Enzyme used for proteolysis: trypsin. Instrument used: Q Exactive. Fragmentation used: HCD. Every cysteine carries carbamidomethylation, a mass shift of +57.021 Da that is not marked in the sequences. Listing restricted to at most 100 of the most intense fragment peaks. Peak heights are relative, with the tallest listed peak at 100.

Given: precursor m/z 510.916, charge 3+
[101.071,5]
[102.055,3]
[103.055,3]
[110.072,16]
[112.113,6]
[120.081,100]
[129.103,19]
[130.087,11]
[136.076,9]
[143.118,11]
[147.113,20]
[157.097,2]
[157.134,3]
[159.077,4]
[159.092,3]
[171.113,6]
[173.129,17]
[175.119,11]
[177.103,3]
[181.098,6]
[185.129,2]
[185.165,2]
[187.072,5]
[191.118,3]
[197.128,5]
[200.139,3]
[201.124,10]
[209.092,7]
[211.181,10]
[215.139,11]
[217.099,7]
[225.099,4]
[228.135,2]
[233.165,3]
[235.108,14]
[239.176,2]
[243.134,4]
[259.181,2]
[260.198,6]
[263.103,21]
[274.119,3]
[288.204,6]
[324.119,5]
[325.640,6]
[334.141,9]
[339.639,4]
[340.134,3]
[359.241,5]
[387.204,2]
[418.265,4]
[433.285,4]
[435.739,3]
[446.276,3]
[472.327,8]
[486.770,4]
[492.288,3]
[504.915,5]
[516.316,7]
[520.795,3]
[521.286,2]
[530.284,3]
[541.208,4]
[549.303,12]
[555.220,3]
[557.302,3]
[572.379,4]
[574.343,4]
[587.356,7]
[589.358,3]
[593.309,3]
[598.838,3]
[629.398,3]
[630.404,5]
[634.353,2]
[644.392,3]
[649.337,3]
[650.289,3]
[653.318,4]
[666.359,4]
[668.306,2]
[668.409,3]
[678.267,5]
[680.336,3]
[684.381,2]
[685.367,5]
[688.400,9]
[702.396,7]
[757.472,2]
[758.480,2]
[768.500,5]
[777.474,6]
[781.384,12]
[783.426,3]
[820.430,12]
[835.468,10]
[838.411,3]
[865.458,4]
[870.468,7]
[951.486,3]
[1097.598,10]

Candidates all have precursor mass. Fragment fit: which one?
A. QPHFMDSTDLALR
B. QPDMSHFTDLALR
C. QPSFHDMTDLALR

QPDMSHFTDLALR (B). Matched ions (b and y): 7 for A, 10 for B and 7 for C.

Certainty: 0.99
Peak annotations: a1+ at 101.071; imm H at 110.072; imm F at 120.081; y1+ at 175.119; b2-NH3+ at 209.092; y2+ at 288.204; b3-NH3+ at 324.119; b6-H2O++ at 339.639; y3+ at 359.241; y4+ at 472.327; y8++ at 486.770; precursor-H2O+++ at 504.915; y9++ at 530.284; b5-H2O+ at 541.208; y5+ at 587.356; y11++ at 653.318; b6-H2O+ at 678.267; y6+ at 688.400; y7+ at 835.468
Further peaks fit a co-eluting peptide: FDAVGGLSDHISALK, charge 3, m/z 510.60; its peaks: y1+ at 147.113; y2+ at 260.198; b2+ at 263.103; b3+ at 334.141; y4+ at 418.265; y6+ at 668.409; y8+ at 870.468; y11+ at 1097.598